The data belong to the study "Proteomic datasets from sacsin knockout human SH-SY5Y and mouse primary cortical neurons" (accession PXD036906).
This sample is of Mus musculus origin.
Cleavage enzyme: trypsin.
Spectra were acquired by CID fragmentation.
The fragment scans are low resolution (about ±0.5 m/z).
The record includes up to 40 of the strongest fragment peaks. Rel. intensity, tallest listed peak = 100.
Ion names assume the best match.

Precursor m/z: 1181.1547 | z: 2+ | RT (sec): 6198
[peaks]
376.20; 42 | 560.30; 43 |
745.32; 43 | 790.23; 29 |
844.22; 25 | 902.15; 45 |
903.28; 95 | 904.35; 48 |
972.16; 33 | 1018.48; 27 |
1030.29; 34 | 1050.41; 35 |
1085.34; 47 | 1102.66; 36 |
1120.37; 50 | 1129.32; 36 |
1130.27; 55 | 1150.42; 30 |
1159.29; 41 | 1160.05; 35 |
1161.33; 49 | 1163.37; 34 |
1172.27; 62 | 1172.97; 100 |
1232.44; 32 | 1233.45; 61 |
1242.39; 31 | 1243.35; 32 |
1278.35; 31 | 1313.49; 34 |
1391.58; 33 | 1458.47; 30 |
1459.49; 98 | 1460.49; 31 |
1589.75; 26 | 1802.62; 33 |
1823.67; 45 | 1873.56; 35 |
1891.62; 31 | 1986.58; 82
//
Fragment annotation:
- 376.20: y1
- 560.30: y3 or y8 2+
- 790.23: y5
- 902.15: b6
- 903.28: y6
- 904.35: y6 iso1
- 1018.48: y7
- 1030.29: b7
- 1129.32: b8
- 1172.27: precursor-H2O 2+
- 1232.44: y9
- 1242.39: b9
- 1458.47: b11
- 1459.49: y11
- 1460.49: y11 iso1
Rank 1: [+229.1629]-TAHSFEQVLTDITEAIK[+229.1629]
Posterior probability: 99%
Runners-up: n/a
Modified residues: a TMT 6/10/11-plex tag on the N-terminus and a TMT 6/10/11-plex tag on K17
Formula: C100[13C]8H175N23[15N]2O33
Matched intensity: 39%
Bond coverage: 8 of 16
Neutral mass: 2360.295 Da
Order taken from the database: T1-E6, T13-I16